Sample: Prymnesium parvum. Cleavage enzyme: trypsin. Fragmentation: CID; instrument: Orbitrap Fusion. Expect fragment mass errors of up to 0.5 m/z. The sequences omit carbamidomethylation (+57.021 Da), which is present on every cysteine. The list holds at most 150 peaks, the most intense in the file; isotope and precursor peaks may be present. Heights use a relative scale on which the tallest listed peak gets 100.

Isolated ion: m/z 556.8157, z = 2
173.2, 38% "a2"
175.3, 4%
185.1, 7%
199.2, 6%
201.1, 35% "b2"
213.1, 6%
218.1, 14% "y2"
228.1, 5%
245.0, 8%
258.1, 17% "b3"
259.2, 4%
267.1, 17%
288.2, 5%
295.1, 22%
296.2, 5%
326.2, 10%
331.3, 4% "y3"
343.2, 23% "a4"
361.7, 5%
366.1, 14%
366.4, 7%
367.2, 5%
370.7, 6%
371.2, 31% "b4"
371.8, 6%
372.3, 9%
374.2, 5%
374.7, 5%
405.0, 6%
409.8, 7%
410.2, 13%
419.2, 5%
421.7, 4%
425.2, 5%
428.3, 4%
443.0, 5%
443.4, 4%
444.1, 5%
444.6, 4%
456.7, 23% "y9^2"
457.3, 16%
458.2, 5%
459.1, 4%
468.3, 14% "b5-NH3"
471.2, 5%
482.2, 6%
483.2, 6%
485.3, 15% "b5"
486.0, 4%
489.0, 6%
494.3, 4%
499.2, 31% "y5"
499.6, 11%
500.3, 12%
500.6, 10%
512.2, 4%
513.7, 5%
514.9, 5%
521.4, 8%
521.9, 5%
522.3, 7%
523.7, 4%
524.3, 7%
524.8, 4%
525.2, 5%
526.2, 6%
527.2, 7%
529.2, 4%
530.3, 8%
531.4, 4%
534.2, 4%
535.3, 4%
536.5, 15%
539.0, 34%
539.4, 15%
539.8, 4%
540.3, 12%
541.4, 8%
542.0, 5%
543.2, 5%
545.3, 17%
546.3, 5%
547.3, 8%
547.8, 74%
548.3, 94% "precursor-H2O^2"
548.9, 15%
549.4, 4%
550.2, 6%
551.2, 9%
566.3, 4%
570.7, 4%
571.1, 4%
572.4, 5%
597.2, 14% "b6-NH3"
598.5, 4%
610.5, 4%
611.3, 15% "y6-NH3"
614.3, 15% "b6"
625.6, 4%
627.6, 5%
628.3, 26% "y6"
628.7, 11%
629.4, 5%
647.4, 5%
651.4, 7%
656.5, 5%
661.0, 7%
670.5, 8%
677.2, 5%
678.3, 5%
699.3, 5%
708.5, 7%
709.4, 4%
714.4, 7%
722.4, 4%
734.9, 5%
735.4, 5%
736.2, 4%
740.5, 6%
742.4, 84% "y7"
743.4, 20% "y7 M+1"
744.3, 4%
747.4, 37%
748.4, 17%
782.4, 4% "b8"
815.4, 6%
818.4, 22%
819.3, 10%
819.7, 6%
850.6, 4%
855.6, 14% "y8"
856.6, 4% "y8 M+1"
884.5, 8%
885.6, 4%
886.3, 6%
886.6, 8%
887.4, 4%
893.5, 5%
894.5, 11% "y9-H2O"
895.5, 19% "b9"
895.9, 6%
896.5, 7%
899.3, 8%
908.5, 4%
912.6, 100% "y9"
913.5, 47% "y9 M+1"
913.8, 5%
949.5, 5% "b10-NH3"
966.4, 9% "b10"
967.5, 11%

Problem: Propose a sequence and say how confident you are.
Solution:
1. SLGLNEPALAK | 99%

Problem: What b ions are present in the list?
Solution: b2, b3, b4, b5, b6, b8, b9 and b10.

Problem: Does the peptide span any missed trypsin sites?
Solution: Missed sites: 0.

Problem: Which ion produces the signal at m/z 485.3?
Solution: The peak at m/z 485.3 belongs to b5, i.e. the first 5 residues (SLGLN), charge 1+.

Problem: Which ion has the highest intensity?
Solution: m/z 912.6 is identified as y9, representing the last 9 residues (GLNEPALAK), charge 1+.